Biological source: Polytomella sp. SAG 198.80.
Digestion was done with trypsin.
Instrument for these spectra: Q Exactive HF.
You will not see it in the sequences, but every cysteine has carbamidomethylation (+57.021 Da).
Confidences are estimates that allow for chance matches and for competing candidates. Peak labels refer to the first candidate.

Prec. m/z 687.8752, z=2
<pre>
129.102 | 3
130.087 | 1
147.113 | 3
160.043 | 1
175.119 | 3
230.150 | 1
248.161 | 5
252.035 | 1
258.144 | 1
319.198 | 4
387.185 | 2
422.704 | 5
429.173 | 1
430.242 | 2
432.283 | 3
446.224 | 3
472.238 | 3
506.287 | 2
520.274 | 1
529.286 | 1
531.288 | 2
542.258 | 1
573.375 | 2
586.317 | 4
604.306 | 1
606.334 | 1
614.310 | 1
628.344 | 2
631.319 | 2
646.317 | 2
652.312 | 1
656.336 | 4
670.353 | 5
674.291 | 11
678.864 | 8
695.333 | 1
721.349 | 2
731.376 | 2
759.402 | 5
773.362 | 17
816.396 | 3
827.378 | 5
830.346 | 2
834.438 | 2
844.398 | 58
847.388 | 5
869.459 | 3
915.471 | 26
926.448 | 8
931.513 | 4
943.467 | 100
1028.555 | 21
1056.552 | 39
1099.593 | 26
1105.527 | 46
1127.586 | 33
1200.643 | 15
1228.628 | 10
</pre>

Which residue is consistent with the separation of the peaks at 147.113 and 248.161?
For a gap of 101.048, the match is threonine (T), with residue mass 101.048.

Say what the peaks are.
y1-H2O at 129.102, y1-NH3 at 130.087, y1 at 147.113, y2-H2O at 230.150, y2 at 248.161, y3 at 319.198, b6++ at 387.185, b7++ at 422.704, y4 at 432.283, b8++ at 472.238, b5 at 674.291, p-H2O++ at 678.864, b6 at 773.362, b7-NH3 at 827.378, b7 at 844.398, a8 at 915.471, b8-NH3 at 926.448, b8 at 943.467, a9 at 1028.555, b9 at 1056.552, a10 at 1099.593, b10 at 1127.586, a11 at 1200.643, b11 at 1228.628

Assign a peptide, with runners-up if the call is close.
RVCEEVAVIATK
Estimated probability: 99%

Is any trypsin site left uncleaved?
1; cleavage was missed after R1.

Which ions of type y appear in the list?
y1, y2, y3 and y4.